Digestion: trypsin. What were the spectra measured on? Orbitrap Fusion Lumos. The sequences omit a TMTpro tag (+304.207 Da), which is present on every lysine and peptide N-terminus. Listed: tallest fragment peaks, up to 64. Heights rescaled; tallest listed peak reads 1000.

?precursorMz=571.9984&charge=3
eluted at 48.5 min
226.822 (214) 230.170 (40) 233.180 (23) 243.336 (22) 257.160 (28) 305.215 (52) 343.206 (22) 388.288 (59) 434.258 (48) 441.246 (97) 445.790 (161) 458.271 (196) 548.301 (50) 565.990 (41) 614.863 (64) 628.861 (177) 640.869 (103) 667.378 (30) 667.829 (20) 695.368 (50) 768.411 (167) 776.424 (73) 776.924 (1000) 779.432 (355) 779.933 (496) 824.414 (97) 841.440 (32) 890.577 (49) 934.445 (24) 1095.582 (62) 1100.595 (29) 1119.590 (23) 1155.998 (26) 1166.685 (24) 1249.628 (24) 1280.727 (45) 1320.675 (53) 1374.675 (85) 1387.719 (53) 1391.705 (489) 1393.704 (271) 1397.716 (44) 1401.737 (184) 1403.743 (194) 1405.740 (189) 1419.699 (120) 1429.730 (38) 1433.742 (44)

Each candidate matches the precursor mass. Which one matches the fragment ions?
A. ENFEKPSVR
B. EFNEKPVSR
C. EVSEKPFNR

Answer: A (ENFEKPSVR).

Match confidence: confident
Assignments:
| m/z | ion |
|---|---|
| 458.27 | y4 |
| 890.58 | y5 +K |
| 445.79 | y5++ |
| 1166.69 | y7 +FE |
| 1280.73 | y8 +N |
| 640.87 | y8++ |
| 434.26 | b1 +E |
| 548.30 | b2 +N |
| 695.37 | b3 +F |
| 824.41 | b4 +E |
| 628.86 | b5++ +K |
| 257.16 | y2-NH3 |
| 343.21 | y3-H2O |
| 441.25 | y4-NH3 |
| 667.38 | a3 |
| 565.99 | p-H2O+++ |
| 305.22 | intact tag |